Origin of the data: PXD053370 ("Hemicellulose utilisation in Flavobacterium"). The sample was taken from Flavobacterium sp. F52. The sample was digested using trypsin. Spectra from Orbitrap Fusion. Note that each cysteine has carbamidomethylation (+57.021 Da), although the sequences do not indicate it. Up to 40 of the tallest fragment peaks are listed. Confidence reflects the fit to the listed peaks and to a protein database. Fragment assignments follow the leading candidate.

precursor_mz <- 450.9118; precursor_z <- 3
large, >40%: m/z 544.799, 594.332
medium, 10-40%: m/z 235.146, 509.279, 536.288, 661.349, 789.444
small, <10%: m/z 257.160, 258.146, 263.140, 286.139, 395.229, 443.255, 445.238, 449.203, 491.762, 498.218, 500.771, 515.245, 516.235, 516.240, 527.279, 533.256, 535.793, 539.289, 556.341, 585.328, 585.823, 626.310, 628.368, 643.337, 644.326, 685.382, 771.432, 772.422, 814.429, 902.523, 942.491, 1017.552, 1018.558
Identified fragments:
  533.256 y4
  661.349 y5
  789.444 y6
  395.229 y6^2
  902.523 y7
  1017.552 y8
  509.279 y8^2
  544.799 y9^2
  594.332 y10^2
  263.140 b2
  449.203 b4
  257.160 y2-H2O
  258.146 y2-NH3
  515.245 y4-H2O
  516.235 y4-NH3
  643.337 y5-H2O
  644.326 y5-NH3
  771.432 y6-H2O
  772.422 y6-NH3
  443.255 y7-NH3^2
  500.771 y8-NH3^2
  535.793 y9-H2O^2
  536.288 y9-NH3^2
  585.328 y10-H2O^2
  585.823 y10-NH3^2
  235.146 a2
  445.238 parent-NH3^3
  286.139 VAD internal
  1018.558 y8 iso1
Top candidate: YVADIKKEEQK [99%]
Mods: none
Formula: C60H99N15O20
Precursor mass error: -4.1 ppm
Share of listed intensity explained: 92%
Cleavages seen: 7 of 10
Residues whose order the peaks leave open: E8-K11